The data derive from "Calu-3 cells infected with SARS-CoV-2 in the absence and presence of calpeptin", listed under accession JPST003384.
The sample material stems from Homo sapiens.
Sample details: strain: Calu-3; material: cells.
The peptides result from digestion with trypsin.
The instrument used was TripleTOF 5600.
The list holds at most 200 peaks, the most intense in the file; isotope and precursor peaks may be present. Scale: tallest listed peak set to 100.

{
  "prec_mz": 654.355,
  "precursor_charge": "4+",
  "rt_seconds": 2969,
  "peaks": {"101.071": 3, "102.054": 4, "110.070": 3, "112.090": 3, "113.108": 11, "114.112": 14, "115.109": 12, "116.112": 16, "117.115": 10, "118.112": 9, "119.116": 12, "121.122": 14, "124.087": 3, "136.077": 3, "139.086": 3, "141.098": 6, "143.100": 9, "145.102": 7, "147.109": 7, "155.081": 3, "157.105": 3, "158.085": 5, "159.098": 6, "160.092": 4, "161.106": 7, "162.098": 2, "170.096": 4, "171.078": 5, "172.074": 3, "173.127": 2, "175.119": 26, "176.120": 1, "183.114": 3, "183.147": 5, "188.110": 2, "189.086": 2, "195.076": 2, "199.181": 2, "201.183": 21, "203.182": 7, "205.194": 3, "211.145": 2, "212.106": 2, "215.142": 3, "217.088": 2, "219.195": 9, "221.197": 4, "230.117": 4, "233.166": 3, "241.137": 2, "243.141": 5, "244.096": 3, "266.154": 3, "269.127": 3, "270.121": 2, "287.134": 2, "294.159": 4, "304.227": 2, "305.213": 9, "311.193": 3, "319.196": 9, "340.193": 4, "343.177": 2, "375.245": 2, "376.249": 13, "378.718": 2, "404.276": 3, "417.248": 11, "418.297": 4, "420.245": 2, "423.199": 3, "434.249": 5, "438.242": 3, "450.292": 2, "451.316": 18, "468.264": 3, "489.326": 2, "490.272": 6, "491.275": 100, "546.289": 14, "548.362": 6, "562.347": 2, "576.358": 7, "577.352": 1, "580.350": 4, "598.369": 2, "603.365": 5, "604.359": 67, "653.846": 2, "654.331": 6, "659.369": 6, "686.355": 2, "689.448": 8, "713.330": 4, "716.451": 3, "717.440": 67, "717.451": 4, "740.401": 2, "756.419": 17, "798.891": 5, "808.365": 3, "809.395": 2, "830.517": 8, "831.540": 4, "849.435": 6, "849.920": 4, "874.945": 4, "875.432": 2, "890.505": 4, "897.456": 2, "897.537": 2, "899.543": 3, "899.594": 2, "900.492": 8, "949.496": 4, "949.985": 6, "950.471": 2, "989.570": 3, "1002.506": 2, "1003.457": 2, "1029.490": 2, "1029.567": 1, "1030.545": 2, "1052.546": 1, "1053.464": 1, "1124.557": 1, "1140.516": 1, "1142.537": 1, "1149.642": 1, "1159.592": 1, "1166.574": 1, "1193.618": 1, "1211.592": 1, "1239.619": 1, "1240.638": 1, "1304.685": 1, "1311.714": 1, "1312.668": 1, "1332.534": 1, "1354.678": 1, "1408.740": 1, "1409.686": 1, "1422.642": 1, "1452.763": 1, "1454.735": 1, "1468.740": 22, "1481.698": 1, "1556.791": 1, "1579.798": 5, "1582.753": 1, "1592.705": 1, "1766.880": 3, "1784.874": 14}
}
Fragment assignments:
ion	m/z
imm(Q)	101.07
imm(E)	102.05
reporter ion	113.11
reporter ion	114.11
reporter ion	115.11
reporter ion	116.11
reporter ion	117.12
reporter ion	118.11
reporter ion	119.12
reporter ion	121.12
PG internal	155.08
ST-H2O internal	171.08
y_1	175.12
ST internal	189.09
PL internal	211.15
y_2-NH3	287.13
whole tag	305.21
b_1	376.25
y_6++	378.72
y_3	417.25
b_2	491.28
y_4	546.29
a_3	576.36
b_3	604.36
y_5	659.37
y_12++	686.36
a_4	689.45
b_4	717.44
y_6	756.42
y_14++	798.89
b_5	830.52
y_15++	849.44
b_6-H2O	899.54
y_8	900.49
y_17++	949.50
y_12-NH3	1354.68
y_13	1468.74
y_14-NH3	1579.80
y_16-H2O	1766.88
y_16	1784.87
Interpretation: [iTRAQ8plex]-ADLLLSTQPGREEGSPLELER 99%
Modified residues: an iTRAQ 8-plex tag on the N-terminus | Cleavages seen: 15 of 20 | Source protein: Amino acid transporter heavy chain SLC3A2 (SLC3A2, P08195) | Residues: 593-613 | Order taken from the database: G10-E13, G14-S15, L19-E20